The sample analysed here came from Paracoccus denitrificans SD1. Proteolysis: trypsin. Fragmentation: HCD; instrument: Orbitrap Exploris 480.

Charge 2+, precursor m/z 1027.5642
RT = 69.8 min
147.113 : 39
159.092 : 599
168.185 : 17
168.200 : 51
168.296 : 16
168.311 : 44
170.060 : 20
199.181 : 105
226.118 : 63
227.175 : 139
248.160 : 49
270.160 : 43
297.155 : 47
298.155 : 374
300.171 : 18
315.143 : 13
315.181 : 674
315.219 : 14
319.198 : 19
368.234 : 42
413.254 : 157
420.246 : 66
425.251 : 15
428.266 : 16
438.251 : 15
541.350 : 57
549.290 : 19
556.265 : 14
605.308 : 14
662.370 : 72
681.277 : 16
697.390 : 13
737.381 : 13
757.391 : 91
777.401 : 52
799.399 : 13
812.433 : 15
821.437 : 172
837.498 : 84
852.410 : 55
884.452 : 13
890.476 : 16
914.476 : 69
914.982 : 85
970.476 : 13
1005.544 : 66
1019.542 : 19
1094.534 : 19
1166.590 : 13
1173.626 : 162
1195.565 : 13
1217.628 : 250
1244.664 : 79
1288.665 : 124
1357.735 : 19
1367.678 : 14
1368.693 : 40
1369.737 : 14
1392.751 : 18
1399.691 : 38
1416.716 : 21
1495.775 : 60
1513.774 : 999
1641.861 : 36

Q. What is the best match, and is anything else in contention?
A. LIWKPQAPTEIDLETATK, 99%

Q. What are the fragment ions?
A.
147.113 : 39 y1
159.092 : 599 Imm-W
168.185 : 17 unassigned
168.200 : 51 unassigned
168.296 : 16 unassigned
168.311 : 44 unassigned
170.060 : 20 unassigned
199.181 : 105 a2
226.118 : 63 int. PQ
227.175 : 139 b2
248.160 : 49 y2
270.160 : 43 unassigned
297.155 : 47 int. PQA
298.155 : 374 unassigned
300.171 : 18 int. IW
315.143 : 13 unassigned
315.181 : 674 int. WK
315.219 : 14 unassigned
319.198 : 19 y3
368.234 : 42 unassigned
413.254 : 157 b3
420.246 : 66 y4
425.251 : 15 int. KPQA
428.266 : 16 int. IWK
438.251 : 15 unassigned
541.350 : 57 b4
549.290 : 19 y5
556.265 : 14 int. PTEID
605.308 : 14 unassigned
662.370 : 72 y6
681.277 : 16 unassigned
697.390 : 13 unassigned
737.381 : 13 unassigned
757.391 : 91 y14^2
777.401 : 52 y7
799.399 : 13 unassigned
812.433 : 15 y15-H2O^2
821.437 : 172 y15^2
837.498 : 84 b7
852.410 : 55 unassigned
884.452 : 13 unassigned
890.476 : 16 y8
914.476 : 69 y16^2
914.982 : 85 y16^2 13C
970.476 : 13 unassigned
1005.544 : 66 unassigned
1019.542 : 19 unassigned
1094.534 : 19 unassigned
1166.590 : 13 unassigned
1173.626 : 162 unassigned
1195.565 : 13 unassigned
1217.628 : 250 y11
1244.664 : 79 unassigned
1288.665 : 124 y12
1357.735 : 19 unassigned
1367.678 : 14 unassigned
1368.693 : 40 unassigned
1369.737 : 14 unassigned
1392.751 : 18 b12
1399.691 : 38 y13-NH3
1416.716 : 21 y13
1495.775 : 60 y14-H2O
1513.774 : 999 y14
1641.861 : 36 y15

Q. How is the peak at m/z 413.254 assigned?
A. The signal at m/z 413.254 corresponds to b3, namely the first 3 residues (LIW), charge 1+.

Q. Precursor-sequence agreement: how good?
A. We calculate m/z 1027.5621, so the error is +2.1 ppm.